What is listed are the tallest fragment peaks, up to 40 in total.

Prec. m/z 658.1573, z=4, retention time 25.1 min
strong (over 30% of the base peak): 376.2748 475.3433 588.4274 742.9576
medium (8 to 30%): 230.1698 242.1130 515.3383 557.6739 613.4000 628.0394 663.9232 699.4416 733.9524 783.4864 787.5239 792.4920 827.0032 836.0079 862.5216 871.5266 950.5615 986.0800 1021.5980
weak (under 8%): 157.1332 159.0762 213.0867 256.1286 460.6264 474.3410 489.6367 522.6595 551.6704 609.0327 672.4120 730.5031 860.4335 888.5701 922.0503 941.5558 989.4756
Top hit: (tmt)-LLTDK(tmt)PVTASVSATGAAIVK(tmt)
Confidence: confident, 99%
Other candidates: none
Error: -1.3 ppm; Intensity explained: 87%; Bond coverage: 15 of 19; Source protein: F-actin-capping protein subunit alpha (CTHT_0041430, P9WF01); Measured neutral mass: 2628.600 Da; Stretches of unproven order: L1-D4, P6-V7
Assignments: {"y2": 475.3433, "y1": 376.2748, "y3": 588.4274, "b10^2+": 742.9576, "b11^2+": 792.4920, "b10-H2O^2+": 733.9524, "b5^2+": 515.3383, "b12^2+": 836.0079, "b9^2+": 699.4416, "b7^2+": 613.4000, "b12-H2O^2+": 827.0032, "b15^2+": 950.5615, "b16^2+": 986.0800, "y6": 787.5239, "b13-H2O^2+": 862.5216, "b8^2+": 663.9232, "b13^2+": 871.5266, "b11-H2O^2+": 783.4864, "b17^2+": 1021.5980, "whole tag": 230.1698, "b4": 672.4120, "b14^2+": 922.0503, "b15-H2O^2+": 941.5558, "y5": 730.5031, "y7": 888.5701, "internal AS": 159.0762}

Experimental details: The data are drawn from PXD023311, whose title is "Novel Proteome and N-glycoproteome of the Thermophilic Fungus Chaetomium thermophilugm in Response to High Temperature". Species: Thermochaetoides thermophila. The sample: strain: CGMCC 3.17990; material: mycelium; medium: CCM medium; time: 3 days growth; temperature: 30, 50 and 55 °C mixed in one TMT set; fraction: 6. Digestion enzyme: trypsin. MS instrument: Q Exactive Plus | fragmentation: HCD.